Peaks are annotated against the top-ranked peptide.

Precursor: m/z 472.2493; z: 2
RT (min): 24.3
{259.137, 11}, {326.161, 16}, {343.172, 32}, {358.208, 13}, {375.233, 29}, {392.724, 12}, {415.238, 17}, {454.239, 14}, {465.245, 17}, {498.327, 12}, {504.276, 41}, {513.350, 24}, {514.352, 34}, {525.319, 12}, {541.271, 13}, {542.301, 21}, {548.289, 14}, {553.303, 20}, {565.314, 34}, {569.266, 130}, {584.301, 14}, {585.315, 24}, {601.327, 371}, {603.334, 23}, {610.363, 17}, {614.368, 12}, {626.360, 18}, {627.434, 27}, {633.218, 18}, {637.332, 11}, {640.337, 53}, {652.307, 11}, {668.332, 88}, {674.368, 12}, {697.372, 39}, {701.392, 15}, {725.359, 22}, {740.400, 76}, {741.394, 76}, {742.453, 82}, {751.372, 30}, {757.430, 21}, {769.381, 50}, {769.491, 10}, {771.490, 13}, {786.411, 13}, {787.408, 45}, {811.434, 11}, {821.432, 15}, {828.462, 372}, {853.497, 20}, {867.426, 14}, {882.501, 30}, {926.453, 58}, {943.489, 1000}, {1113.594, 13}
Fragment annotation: y2-NH3 at 259.137; b6-NH3^2+ at 326.161; b3 at 343.172; y3-NH3 at 358.208; y3 at 375.233; ARPE internal at 454.239; y4 at 504.276; a5 at 541.271; b5 at 569.266; y5-NH3 at 584.301; y5 at 601.327; a6 at 640.337; b6 at 668.332; y6-NH3 at 740.400; b7-H2O at 751.372; y6 at 757.430; b7 at 769.381; y7-NH3 at 811.434; y7 at 828.462; precursor at 943.489
Sequence: DARPEVTR
Confidence: near certain
Modifications: none | Chemical formula: C38H66N14O14 | Theoretical neutral mass: 942.4883 Da | Error: -4.5 ppm | Intensity explained: 74% | Protein: Cadherin-1 (CDH1, P12830) | Protein positions: 777-784 | Specificity: one end was not made by the enzyme | Stretches of unproven order: none

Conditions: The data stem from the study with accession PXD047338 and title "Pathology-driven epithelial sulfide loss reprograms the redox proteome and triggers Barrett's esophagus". The material is from Homo sapiens. Recorded for this sample: material: esophageal biopsy. Peptides were generated by digestion with trypsin. Instrument of acquisition: timsTOF Pro 2.